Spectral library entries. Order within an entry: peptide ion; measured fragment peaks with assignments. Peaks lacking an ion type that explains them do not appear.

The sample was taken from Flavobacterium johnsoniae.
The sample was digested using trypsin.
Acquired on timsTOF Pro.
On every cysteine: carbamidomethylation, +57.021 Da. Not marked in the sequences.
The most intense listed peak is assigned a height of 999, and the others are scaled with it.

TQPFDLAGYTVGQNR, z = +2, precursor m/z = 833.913
289.156 122 y2
405.215 93 internal LAGY
417.221 93 y3
474.243 504 b4
573.310 311 y5
589.263 205 b5
657.344 73 y6-NH3
685.316 86 b6-NH3
710.857 80 y13-NH3 2+
719.357 615 y13 2+
719.862 999 y13 2+ 13C
774.384 85 y14-H2O 2+
825.408 200 parent-NH3 2+
830.413 70 b8
894.426 413 y8
965.483 392 y9
1437.708 127 y13
Conf.: confident, 99%

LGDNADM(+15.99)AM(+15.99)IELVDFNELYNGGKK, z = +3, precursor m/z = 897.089
287.099 197 internal GDN
383.154 124 b4-NH3
400.177 386 b4
454.194 661 b5-NH3
471.217 415 b5
481.138 226 internal DM(+15.99)AM(+15.99)
503.254 164 y9-NH3 2+
511.765 143 y9 2+
585.299 265 y10 2+
666.352 190 y6
716.263 263 b7-NH3
779.435 211 y7
787.295 166 b8-NH3
813.405 199 y14 2+
908.484 320 y8
943.471 472 y16 2+
951.351 259 b9
1064.434 188 b10
1169.586 373 y10
1193.480 999 b11
1280.073 164 y23-NH3 2+
1288.593 197 y23 2+
1306.549 204 b12
1956.986 515 y17
2104.006 605 y18
2155.039 265 y19-CH4SO
2219.046 795 y19
2290.052 809 y20
2576.159 415 y23
Conf.: confident, 99%

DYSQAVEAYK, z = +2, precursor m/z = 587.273
251.101 532 a2
287.135 125 internal SQA
366.126 231 b3
510.256 488 y4
529.757 164 y9 2+
609.319 335 y5
680.365 939 y6
791.388 381 y7-NH3
808.417 218 y7
895.450 999 y8
Conf.: confident, 99%

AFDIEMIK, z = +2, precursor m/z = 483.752
260.193 84 y2
358.162 90 internal DIE
374.172 114 internal IEM
448.232 43 y7 2+
520.280 70 y4
633.368 161 y5
707.315 40 b6
748.392 999 y6
895.460 32 y7
Conf.: confident, 99%